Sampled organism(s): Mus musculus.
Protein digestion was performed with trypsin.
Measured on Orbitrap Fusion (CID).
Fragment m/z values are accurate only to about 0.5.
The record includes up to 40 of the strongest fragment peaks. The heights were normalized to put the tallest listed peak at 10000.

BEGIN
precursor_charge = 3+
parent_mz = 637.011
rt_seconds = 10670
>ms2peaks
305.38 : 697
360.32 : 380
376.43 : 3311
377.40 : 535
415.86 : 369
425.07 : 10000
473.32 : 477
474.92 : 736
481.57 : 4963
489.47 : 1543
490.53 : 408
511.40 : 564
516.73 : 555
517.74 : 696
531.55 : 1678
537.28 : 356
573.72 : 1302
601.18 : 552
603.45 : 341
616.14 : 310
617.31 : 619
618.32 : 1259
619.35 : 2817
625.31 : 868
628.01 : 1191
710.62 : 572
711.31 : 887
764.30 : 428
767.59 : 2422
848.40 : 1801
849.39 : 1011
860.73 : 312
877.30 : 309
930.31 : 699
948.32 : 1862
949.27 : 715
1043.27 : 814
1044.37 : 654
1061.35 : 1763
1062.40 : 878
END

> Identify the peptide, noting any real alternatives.
TSISDMELALPDFLK[+229.1629] - secure, 99%

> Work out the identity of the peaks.
y5++ at 425.07, y6++ at 481.57, y1 or y4++ at 376.43, y3-NH3 at 619.35, b14++ at 767.59, b9 at 948.32, y5 at 848.40, b10 at 1061.35, b10++ at 531.55, y2 at 489.47, y8++ at 573.72, y3-H2O at 618.32, y5 isotope at 849.39, b13++ at 711.31, b10 isotope at 1062.40, b9++ at 474.92, b9 isotope at 949.27, b9-H2O at 930.31, b6-H2O at 617.31, y7++ at 516.73, b7 at 764.30, y2 isotope at 490.53, b8 at 877.30